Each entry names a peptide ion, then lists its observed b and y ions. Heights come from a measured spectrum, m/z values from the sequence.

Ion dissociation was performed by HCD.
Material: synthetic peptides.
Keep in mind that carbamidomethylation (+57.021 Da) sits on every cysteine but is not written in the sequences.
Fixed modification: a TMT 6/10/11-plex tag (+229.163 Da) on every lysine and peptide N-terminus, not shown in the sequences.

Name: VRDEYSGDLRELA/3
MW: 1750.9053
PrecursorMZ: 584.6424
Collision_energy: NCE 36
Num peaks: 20
203.1390 2 y2
243.1735 3 b2++
300.6870 21 b3++
301.1870 6 y5++
329.2386 1 b1
365.2083 16 b4++
446.7399 3 b5++
488.2827 2 y4
490.2560 4 b6++
512.2589 2 y9++
518.7667 4 b7++
576.2802 100 b8++
576.7802 58 y10++
601.3668 54 y5
632.8222 7 b9++
716.3937 3 y6
773.4152 8 y7
860.4472 13 y8
1023.5106 8 y9
1152.5531 3 y10

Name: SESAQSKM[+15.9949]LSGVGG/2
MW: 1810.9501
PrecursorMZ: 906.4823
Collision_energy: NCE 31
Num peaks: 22
317.2022 12 b1
376.1827 3 y5
446.2448 33 b2
489.2667 2 y6
533.2769 15 b3
588.8349 33 b7++
604.3140 17 b4
662.3526 27 b8++
718.8946 34 b9++
732.3726 24 b5
762.4106 45 b10++
790.9213 47 b11++
819.4046 10 b6
840.4556 100 b12++
868.9663 30 b13++
993.5601 4 y8
1080.5920 7 y9
1176.6625 6 b7
1208.6506 4 y10
1279.6877 3 y11
1366.7197 6 y12
1523.8140 2 b10

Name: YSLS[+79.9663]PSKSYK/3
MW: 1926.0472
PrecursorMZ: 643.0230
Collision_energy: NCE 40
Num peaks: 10
376.2757 57 y1
393.2336 43 b1
480.2656 45 b2
492.3181 7 y4++
535.8342 6 y5++
539.3391 15 y2
584.3605 100 y6++
593.3496 26 b3
626.3711 31 y3
1167.7137 5 y6

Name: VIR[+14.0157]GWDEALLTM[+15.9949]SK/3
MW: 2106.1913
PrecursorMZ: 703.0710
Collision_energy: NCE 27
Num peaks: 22
305.6752 10 y3++
306.7234 6 b3++
329.2386 5 b1
356.1991 33 y4++
376.2757 24 y1
412.7411 13 y5++
463.3078 56 y2
469.2831 5 y6++
485.7872 97 b6++
550.3085 24 b7++
585.8271 20 b8++
610.3431 39 y3
642.3691 79 b9++
698.9111 100 b10++
711.3909 67 y4
749.4350 33 b11++
822.9527 6 b12++
824.4749 23 y5
1137.6387 12 y8
1170.6469 5 b8
1283.7310 7 b9
1396.8149 5 b10

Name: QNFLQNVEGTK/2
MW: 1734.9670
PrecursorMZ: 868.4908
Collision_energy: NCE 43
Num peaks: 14
358.2288 77 b1
376.2757 51 y1
472.2717 100 b2
477.3234 16 y2
534.3448 45 y3
619.3401 72 b3
663.3875 29 y4
732.4242 29 b4
762.4559 12 y5
860.4828 27 b5
876.4988 10 y6
974.5257 21 b6
1004.5574 5 y7
1073.5941 5 b7

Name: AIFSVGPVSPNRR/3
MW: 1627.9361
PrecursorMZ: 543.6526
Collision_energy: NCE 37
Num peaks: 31
166.1137 2 y2++
175.1190 40 y1
271.6615 13 y4++
301.2073 24 b1
315.1775 15 y5++
331.2201 2 y2
364.7117 1 y6++
413.2381 31 y7++
414.2914 38 b2
441.7488 41 y8++
445.2630 2 y3
491.2831 7 y9++
534.7991 8 y10++
542.3157 18 y4
561.3598 47 b3
608.3333 16 y11++
629.3478 19 y5
648.3918 100 b4
664.8753 15 y12++
727.9195 13 b12++
728.4162 17 y6
747.4603 21 b5
804.4817 65 b6
825.4689 9 y7
882.4904 12 y8
981.5588 2 y9
1000.6029 2 b8
1068.5908 2 y10
1087.6349 2 b9
1215.6593 1 y11
1298.7306 1 b11

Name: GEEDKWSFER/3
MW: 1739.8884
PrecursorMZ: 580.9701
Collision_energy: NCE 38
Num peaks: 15
175.1190 100 y1
416.2343 12 b2
451.2299 6 y3
509.2845 38 b5++
538.2620 12 y4
541.3032 94 y6++
545.2769 12 b3
598.8167 19 y7++
602.3242 31 b6++
645.8401 50 b7++
660.3038 56 b4
663.3380 12 y8++
719.3744 25 b8++
724.3413 12 y5
783.8957 69 b9++

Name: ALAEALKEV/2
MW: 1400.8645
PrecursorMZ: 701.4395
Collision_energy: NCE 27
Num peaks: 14
301.2073 37 b1
414.2914 38 b2
485.3285 25 b3
578.3787 59 b7++
604.3867 19 y3
614.3711 30 b4
642.9000 100 b8++
685.4082 16 b5
717.4708 13 y4
788.5079 18 y5
798.4922 13 b6
917.5505 13 y6
988.5876 16 y7
1101.6716 16 y8

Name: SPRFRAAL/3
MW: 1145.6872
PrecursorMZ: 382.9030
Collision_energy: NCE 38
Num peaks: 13
132.1019 54 y1
203.1390 13 y2
285.6817 56 b3++
317.2022 100 b1
359.2159 32 b4++
367.2270 2 y6++
414.2550 4 b2
415.7534 29 y7++
437.2664 4 b5++
472.7850 4 b6++
508.3036 2 b7++
577.3456 22 y5
717.4245 6 b4

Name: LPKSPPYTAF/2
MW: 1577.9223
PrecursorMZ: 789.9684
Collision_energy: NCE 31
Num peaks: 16
166.0863 7 y1
237.1234 3 y2
343.2543 68 b1
491.3285 5 b5++
539.8549 2 b6++
598.2871 3 y5
621.3865 66 b7++
671.9104 100 b8++
695.3399 57 y6
707.4290 82 b9++
782.3719 3 y7
797.5649 15 b3
884.5970 29 b4
1139.6299 3 y8
1236.6826 75 y9
1241.7659 6 b7

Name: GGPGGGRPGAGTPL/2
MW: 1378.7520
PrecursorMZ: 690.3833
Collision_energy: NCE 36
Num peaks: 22
229.1547 100 y2
287.1917 23 b1
330.2024 5 y3
344.2131 26 b2
384.7193 21 b7++
441.2659 1 b3
461.7564 3 b9++
497.2750 4 b10++
498.2874 5 b4
525.7858 7 b11++
555.3088 6 b5
576.3096 22 b12++
612.3303 19 b6
624.8359 5 b13++
768.4314 6 b7
825.4577 1 y9
882.4792 1 y10
939.5007 1 y11
1036.5535 7 y12
1050.5642 1 b11
1093.5748 6 y13
1151.6119 7 b12

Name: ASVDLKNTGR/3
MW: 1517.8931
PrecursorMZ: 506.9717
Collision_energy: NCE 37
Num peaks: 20
175.1190 21 y1
232.1404 3 y2
301.2073 12 b1
333.1881 5 y3
388.2393 14 b2
402.7481 2 y5++
447.2310 6 y4
459.2901 100 y6++
487.3078 9 b3
516.8036 6 y7++
536.8420 38 b6++
566.3378 5 y8++
593.8635 20 b7++
602.3347 91 b4
609.8538 20 y9++
644.3873 10 b8++
672.8980 35 b9++
715.4188 6 b5
917.5730 5 y6
1032.6000 5 y7